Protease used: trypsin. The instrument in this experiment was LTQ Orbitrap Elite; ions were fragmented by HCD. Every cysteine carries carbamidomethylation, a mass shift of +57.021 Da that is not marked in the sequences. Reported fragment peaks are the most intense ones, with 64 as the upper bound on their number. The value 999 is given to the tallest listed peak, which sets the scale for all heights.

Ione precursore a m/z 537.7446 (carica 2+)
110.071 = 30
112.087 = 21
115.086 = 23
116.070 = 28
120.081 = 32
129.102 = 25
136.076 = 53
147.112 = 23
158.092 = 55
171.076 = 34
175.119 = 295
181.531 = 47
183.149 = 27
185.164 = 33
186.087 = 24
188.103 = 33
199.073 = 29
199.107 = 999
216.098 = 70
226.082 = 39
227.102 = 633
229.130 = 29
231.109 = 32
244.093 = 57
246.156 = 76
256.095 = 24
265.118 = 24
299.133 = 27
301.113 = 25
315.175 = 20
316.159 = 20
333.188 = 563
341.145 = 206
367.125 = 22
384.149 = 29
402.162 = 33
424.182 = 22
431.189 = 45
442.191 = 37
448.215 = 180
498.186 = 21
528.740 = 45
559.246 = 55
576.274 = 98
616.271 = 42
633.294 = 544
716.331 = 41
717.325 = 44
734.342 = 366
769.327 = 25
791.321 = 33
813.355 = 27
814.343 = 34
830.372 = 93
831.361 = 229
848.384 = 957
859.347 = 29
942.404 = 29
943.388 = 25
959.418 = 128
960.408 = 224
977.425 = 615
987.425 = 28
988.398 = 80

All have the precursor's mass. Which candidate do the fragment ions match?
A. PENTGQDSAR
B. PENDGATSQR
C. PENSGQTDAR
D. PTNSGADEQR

Option A: PENTGQDSAR. Count the b and y ions that match: 12 for A, 6 for B, 7 for C and 3 for D.

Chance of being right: 99%
Labelled peaks:
mz,ion
112.087,imm R-NH3
158.092,y1-NH3
175.119,y1
186.087,int(GQ)
188.103,int(NT-CO)
199.107,a2
216.098,int(NT)
226.082,int(EN-H2O)
227.102,b2
229.130,y2-NH3
244.093,int(EN)
246.156,y2
301.113,int(GQD)
315.175,y3-H2O
316.159,y3-NH3
333.188,y3
341.145,b3
402.162,int(ENTG)
424.182,b4-H2O
431.189,y4-NH3
442.191,b4
448.215,y4
528.740,prec-H2O^2
559.246,y5-NH3
576.274,y5
616.271,y6-NH3
633.294,y6
716.331,y7-H2O
734.342,y7
830.372,y8-H2O
831.361,y8-NH3
848.384,y8
959.418,y9-H2O
960.408,y9-NH3
977.425,y9